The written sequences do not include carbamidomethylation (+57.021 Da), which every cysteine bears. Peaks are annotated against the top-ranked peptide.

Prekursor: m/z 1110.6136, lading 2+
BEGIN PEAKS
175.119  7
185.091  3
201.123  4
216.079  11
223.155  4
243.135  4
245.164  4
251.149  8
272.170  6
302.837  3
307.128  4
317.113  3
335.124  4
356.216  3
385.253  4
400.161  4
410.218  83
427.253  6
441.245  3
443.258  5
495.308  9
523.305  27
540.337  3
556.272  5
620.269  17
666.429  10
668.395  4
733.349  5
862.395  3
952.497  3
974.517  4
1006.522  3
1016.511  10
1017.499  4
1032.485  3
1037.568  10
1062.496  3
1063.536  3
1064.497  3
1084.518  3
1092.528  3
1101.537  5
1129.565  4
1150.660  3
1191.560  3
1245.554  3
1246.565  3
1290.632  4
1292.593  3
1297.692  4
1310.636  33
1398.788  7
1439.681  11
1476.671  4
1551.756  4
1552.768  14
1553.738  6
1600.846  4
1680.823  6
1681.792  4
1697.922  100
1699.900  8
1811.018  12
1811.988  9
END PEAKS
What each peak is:
1697.92 y(16)
410.22 b(3)
523.31 b(4)
1811.02 y(17)
666.43 y(6)
1037.57 y(10)
495.31 a(4)
251.15 HL internal
175.12 y(1)
1398.79 y(13)
974.52 y(18)^2
223.16 HL-28 internal
1297.69 b(12)
385.25 y(3)
1600.85 y(15)
245.16 a(2)
1150.66 y(11)
Candidate: [Delta:H(2)C(2)]-VFHLPTTTFIGGQEPALPLR, probability 85%
Modified residues: an acetaldehyde adduct on the N-terminus | Theoretical neutral mass: 2219.2103 Da | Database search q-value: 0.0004 | Source protein: 2-oxoglutarate dehydrogenase complex component E1 (Ogdh, Q60597) | Protein's organism: Mus musculus | Order taken from the database: V1-F2, T8-F9, Q13-E14, P15-L17, P18-L19

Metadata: In terms of species, the sample is from Mus musculus. The study asks whether glycolipid- and galectin-driven (GL-Lect) endocytosis operates in mouse intestinal enterocytes. Galectins in jejunum enterocyte lysates were enriched with lactose beads and identified by MS. His-tagged galectin-3 bound to jejunum (versus PBS alone) was pulled down with Ni-NTA to identify its binding partners. Recorded for this sample: strain: C57BL/6; material: jejunum enterocytes. The digest was prepared with trypsin. Method used for fragmentation: HCD.